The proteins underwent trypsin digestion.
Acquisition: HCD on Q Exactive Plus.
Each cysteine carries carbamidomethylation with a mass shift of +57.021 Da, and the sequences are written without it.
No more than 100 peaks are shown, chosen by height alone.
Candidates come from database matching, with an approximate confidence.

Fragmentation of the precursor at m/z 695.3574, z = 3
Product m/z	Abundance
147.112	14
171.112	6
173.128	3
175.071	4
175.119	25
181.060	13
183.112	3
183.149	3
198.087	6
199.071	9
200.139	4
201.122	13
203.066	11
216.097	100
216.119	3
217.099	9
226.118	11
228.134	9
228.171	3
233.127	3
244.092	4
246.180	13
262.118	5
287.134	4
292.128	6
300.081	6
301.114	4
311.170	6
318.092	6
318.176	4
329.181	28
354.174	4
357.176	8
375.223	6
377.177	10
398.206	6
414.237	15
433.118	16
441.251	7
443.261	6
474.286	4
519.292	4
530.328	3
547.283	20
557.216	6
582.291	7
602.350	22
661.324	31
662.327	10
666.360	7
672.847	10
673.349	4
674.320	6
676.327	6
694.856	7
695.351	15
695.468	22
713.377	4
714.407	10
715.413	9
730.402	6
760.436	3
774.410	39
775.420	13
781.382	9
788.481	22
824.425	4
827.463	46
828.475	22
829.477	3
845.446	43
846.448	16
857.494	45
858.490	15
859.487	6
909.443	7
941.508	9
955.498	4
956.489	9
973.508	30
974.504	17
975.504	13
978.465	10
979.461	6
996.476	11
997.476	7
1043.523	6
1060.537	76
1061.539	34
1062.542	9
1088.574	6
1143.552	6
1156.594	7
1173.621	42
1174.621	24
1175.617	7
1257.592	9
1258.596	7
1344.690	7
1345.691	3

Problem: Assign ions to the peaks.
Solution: 147.112 (y1) | 246.180 (y2) | 375.223 (y3) | 474.286 (y4) | 602.350 (y6) | 730.402 (y7) | 827.463 (y8) | 414.237 (y8++) | 941.508 (y9) | 1088.574 (y10) | 978.465 (y17++) | 228.171 (b2) | 519.292 (b4) | 666.360 (b5) | 781.382 (b6) | 909.443 (b7) | 996.476 (b8) | 1143.552 (b9) | 1257.592 (b10) | 713.377 (y7-NH3) | 695.351 (p+++) | 997.476 (b8 iso1) | 1258.596 (b10 iso1)

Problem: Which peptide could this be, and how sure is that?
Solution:
1. KVYQFDQSFNPQGAVEVK (confidence 90%)

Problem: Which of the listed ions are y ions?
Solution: y1, y2, y3, y4, y6, y7, y8, y9, y10 and y17.

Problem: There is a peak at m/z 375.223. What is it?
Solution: Peak m/z 375.223 -> y3: the last 3 residues (EVK), charge 1+.

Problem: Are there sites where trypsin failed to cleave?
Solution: Missed cleavages: 1; C-terminal to K1.